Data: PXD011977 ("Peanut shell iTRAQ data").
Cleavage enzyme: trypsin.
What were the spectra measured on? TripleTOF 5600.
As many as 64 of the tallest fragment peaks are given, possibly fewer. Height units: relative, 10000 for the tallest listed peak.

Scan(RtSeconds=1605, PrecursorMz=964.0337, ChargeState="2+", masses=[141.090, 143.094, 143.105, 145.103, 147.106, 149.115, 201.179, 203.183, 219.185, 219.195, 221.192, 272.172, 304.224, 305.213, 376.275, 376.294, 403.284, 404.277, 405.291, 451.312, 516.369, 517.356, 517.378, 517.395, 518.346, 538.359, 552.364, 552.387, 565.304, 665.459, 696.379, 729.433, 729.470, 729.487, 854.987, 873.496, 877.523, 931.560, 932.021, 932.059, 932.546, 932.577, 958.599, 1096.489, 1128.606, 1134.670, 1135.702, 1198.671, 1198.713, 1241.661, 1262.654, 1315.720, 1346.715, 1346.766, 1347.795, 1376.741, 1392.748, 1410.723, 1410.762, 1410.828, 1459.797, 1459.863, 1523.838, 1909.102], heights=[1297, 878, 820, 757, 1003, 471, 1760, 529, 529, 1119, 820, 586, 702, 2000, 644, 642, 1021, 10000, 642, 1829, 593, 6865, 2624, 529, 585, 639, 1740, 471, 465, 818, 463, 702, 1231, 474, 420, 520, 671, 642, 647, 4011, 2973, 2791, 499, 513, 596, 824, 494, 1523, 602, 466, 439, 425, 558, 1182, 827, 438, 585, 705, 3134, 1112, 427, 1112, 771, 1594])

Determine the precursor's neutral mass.
1926.053 Da, obtained as 2 × (m/z − 1.00728).

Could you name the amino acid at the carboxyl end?
Lysine, i.e. K.

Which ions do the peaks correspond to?
305.213 intact tag; 404.277 b1; 451.312 y1; 517.356 b2; 552.364 y2; 665.459 y3; 729.433 b4; 873.496 b6; 877.523 y5-CH4SO; 932.059 parent-CH4SO²⁺; 1134.670 y8-CH4SO; 1198.671 y8; 1262.654 b9; 1392.748 y10-H2O; 1410.762 y10; 1523.838 y11

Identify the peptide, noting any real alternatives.
[iTRAQ8plex]-VLPDGSLM[Oxidation]EITK[iTRAQ8plex] (99%)

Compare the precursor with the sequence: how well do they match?
The computed m/z is 964.0551; the error is therefore -22.2 ppm.

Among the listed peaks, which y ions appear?
y1, y2, y3, y8, y10 and y11.

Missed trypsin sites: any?
Zero.